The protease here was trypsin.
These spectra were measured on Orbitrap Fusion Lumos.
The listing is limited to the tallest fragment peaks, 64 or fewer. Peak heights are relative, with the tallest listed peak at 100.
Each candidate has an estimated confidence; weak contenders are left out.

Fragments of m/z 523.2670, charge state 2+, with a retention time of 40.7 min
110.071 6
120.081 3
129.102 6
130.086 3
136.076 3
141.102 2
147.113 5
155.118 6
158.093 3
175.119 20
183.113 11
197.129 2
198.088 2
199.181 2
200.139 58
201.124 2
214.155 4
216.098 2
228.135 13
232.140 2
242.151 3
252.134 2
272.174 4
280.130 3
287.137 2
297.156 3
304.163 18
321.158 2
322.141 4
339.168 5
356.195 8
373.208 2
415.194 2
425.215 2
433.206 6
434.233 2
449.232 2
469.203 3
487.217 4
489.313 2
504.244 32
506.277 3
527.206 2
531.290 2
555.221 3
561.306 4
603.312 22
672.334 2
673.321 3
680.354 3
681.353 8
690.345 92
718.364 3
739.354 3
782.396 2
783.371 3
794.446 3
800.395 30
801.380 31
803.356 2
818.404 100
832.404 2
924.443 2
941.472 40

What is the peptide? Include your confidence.
NLQSVAEER
Chance of being right: 99%

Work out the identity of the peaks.
175.119 = y1+; 304.163 = y2+; 433.206 = y3+; 504.244 = y4+; 603.312 = y5+; 690.345 = y6+; 818.404 = y7+; 228.135 = b2+; 356.195 = b3+; 158.093 = y1-NH3+; 287.137 = y2-NH3+; 415.194 = y3-H2O+; 487.217 = y4-NH3+; 672.334 = y6-H2O+; 673.321 = y6-NH3+; 800.395 = y7-H2O+; 801.380 = y7-NH3+; 339.168 = b3-NH3+; 425.215 = b4-H2O+; 200.139 = a2+; 198.088 = internal QS-H2O; 214.155 = internal LQ-CO; 216.098 = internal QS; 242.151 = internal LQ

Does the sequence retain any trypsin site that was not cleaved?
The peptide contains none.